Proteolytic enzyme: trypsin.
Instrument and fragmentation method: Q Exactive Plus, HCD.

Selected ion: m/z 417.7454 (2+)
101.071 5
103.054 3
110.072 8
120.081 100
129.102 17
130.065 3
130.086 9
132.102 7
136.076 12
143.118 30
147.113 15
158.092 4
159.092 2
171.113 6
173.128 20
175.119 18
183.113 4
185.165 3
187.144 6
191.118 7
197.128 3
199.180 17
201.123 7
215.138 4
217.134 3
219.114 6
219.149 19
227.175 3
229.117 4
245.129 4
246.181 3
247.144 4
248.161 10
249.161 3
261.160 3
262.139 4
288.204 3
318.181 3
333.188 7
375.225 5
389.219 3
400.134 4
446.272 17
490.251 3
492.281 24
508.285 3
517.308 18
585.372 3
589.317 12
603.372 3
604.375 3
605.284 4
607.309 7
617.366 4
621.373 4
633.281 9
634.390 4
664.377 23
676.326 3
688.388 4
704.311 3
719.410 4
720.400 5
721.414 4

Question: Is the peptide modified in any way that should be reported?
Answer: No.

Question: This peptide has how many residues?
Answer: Length: 8 residues.

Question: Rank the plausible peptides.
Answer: FAVAKNGK
Posterior probability: 0.95
Alternative assignments: none

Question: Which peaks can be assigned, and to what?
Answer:
- 120.08: imm F
- 129.10: y1-H2O
- 130.09: y1-NH3
- 147.11: y1
- 191.12: a2
- 219.11: b2
- 318.18: b3
- 389.22: b4
- 446.27: y4
- 517.31: b5